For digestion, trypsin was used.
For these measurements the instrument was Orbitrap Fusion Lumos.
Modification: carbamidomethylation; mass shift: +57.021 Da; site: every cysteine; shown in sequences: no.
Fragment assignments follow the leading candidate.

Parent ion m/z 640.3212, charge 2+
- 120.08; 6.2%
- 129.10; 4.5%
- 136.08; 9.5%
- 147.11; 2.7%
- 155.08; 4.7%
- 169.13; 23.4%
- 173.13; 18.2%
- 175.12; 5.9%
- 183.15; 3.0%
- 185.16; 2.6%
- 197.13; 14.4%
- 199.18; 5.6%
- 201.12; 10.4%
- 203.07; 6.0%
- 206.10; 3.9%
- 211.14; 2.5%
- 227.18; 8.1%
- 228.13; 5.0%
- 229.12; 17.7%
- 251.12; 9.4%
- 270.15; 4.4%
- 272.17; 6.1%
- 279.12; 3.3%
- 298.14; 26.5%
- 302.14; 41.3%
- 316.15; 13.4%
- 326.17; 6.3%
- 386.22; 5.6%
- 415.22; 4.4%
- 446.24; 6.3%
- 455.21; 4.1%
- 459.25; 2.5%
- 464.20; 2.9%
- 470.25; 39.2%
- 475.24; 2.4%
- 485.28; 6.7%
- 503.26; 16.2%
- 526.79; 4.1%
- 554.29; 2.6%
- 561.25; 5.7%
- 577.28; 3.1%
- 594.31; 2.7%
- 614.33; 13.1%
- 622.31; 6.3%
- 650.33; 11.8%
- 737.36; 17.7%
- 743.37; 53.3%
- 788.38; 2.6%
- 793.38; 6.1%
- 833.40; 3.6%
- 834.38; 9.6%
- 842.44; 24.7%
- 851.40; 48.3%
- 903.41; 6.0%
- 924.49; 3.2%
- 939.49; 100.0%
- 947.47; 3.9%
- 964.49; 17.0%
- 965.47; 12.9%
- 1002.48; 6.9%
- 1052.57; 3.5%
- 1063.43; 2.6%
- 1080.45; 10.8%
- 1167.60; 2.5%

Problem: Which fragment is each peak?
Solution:
  120.08 immonium F
  175.12 y1
  203.07 b2
  298.14 b3-H2O
  316.15 b3
  446.24 y4
  503.26 y5
  650.33 y6
  737.36 y7
  833.40 y8-H2O
  834.38 y8-NH3
  851.40 y8
  947.47 y9-NH3
  964.49 y9

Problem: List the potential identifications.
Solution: {"DSLINSFGPSSR": "99%"}

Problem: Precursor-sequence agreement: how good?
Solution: With a calculated m/z of 640.3175, the error comes to +5.8 ppm.

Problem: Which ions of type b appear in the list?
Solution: b2 and b3.

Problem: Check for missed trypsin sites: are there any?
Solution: There are none.